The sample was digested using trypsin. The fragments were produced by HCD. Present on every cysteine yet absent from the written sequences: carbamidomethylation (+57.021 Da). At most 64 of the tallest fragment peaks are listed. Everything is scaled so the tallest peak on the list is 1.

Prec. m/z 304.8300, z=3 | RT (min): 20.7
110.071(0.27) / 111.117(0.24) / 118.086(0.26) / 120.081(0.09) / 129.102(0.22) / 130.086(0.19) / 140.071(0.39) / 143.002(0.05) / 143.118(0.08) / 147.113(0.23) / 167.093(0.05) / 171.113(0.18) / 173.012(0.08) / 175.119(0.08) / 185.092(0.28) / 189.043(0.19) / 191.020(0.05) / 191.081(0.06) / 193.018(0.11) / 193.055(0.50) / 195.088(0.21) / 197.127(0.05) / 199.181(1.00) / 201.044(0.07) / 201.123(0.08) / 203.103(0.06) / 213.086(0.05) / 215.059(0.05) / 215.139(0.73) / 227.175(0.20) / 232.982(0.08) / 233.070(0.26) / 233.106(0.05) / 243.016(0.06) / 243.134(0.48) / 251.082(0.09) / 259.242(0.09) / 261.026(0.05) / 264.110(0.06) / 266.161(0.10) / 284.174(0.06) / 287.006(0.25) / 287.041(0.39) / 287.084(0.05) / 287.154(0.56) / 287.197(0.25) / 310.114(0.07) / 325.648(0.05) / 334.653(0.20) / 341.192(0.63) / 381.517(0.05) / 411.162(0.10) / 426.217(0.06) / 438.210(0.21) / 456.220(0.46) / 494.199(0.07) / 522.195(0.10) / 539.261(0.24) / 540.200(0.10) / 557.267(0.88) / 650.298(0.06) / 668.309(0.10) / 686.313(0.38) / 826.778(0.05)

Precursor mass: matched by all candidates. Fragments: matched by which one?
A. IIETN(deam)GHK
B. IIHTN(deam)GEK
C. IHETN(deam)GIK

Answer: A, IIETN(deam)GHK.

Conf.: 0.99
Annotated peaks: 199.18 a(2) | 557.27 y(5) | 341.19 y(3) | 456.22 y(4) | 686.31 y(6) | 110.07 imm(H) | 539.26 y(5)-H2O | 147.11 y(1) | 129.10 y(1)-H2O | 438.21 y(4)-H2O | 334.65 y(6)-H2O^2 | 227.18 b(2) | 130.09 y(1)-NH3 | 411.16 internal TN(deam)GH | 266.16 y(2)-H2O | 310.11 internal N(deam)GH | 284.17 y(2)